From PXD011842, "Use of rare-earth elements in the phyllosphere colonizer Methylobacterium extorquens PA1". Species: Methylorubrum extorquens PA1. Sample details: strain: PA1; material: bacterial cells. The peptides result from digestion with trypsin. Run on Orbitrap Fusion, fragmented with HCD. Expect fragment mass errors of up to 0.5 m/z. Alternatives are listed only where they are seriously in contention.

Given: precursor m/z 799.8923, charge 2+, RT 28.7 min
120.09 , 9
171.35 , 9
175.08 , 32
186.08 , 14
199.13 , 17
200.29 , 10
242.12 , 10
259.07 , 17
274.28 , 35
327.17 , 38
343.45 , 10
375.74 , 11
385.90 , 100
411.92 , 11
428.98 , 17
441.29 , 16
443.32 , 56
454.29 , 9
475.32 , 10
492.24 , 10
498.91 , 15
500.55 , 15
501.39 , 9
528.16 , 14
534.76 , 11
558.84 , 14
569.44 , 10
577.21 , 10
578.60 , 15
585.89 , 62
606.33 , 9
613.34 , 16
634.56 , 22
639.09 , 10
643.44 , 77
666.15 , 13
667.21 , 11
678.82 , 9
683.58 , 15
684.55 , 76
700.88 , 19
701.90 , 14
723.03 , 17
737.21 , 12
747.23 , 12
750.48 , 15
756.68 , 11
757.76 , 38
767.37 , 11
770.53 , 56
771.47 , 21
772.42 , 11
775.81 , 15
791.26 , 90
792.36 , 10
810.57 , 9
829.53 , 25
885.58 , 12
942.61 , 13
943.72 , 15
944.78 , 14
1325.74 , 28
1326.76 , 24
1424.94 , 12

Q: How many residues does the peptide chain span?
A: 15 residues.

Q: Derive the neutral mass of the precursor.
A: By the relation M = (m/z − 1.00728) × 2, M is 1597.770 Da.

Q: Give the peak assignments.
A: 171.35 -> a2, 175.08 -> y1, 199.13 -> b2, 274.28 -> y2, 385.90 -> y7^2, 443.32 -> y8^2, 528.16 -> b5, 585.89 -> y11^2, 643.44 -> y12^2, 700.88 -> y13^2, 750.48 -> y14^2, 770.53 -> y7, 771.47 -> y7 isotope, 791.26 -> p-H2O^2, 829.53 -> b8, 885.58 -> y8, 1325.74 -> b13, 1326.76 -> b13 isotope, 1424.94 -> b14

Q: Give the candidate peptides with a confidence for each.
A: VVDDVADDGGPREVR
Probability: 0.99

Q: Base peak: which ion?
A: The signal at m/z 385.90 is annotated y7^2: the last 7 residues (GGPREVR), charge 2+.

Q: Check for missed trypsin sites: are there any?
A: The peptide has 1, after R12.